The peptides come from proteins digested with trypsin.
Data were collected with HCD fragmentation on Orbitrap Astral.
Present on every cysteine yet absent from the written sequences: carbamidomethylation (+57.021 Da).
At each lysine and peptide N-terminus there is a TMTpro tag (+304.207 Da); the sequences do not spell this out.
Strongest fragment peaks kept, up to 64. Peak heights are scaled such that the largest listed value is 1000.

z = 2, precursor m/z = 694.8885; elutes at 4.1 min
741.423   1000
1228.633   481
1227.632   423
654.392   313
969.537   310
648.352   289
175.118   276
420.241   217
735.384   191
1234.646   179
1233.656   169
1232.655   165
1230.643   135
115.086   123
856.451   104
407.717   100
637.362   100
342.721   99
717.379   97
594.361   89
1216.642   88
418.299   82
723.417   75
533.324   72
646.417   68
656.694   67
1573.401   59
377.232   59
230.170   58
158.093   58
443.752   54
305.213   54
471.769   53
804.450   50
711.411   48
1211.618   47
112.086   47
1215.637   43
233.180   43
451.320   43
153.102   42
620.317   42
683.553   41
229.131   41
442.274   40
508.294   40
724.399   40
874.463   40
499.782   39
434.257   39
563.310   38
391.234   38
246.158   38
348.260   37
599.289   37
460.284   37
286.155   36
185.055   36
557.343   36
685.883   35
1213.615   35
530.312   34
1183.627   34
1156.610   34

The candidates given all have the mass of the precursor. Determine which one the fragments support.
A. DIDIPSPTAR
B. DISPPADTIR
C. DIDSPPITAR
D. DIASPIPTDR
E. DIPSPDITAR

Candidate C. Ion types: b and y; matched: 8 for A, 5 for B, 12 for C, 5 for D and 7 for E.

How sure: confident, 99%
Peak annotations: 741.423 = y7 | 654.392 = y6 | 969.537 = y9 | 648.352 = b3 | 175.118 = y1 | 420.241 = b1 | 735.384 = b4 | 856.451 = y8 | 637.362 = y6-NH3 | 717.379 = b4-H2O | 723.417 = y7-H2O | 533.324 = b2 | 158.093 = y1-NH3 | 305.213 = cleaved tag | 112.086 = imm R-NH3 | 229.131 = y2-NH3 | 442.274 = y4-H2O | 724.399 = y7-NH3 | 246.158 = y2 | 460.284 = y4 | 557.343 = y5 | 685.883 = p-H2O++